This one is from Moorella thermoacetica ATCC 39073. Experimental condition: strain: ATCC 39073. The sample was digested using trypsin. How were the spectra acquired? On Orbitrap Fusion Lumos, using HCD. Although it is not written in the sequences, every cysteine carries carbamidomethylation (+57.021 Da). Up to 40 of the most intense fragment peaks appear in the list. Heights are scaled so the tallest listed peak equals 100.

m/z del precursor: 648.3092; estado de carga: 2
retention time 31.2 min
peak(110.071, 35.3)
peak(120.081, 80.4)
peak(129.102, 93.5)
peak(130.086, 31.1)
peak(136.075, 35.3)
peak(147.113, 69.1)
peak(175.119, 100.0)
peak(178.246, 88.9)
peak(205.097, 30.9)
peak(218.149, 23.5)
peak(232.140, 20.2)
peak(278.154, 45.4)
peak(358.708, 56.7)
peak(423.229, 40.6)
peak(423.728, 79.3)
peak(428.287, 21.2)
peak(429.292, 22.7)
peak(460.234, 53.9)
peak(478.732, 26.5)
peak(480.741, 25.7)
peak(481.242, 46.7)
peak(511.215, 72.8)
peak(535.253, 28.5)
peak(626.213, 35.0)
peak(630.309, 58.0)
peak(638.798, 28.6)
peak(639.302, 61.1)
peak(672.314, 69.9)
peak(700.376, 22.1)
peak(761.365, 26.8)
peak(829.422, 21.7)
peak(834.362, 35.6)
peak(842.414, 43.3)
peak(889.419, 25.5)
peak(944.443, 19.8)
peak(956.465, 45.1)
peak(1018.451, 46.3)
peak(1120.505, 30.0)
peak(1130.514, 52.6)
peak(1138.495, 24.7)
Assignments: 129.102 (y1-H2O); 511.215 (b5); 672.314 (y5); 147.113 (y1); 639.302 (p-H2O++); 1018.451 (b9); 278.154 (y2); 956.465 (y8); 842.414 (y7); 110.071 (imm H); 130.086 (y1-NH3); 535.253 (y4); 761.365 (b7); 478.732 (y8++); 889.419 (b8)
Peptide call: [Gln->pyro-Glu]-QEVNGLHQEMK
Confidence: 99%
Mods: cyclisation to pyroglutamate on the N-terminus
Chemical formula: C54H86N16O19S
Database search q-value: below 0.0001
Residues the ladder does not order: Q1-V3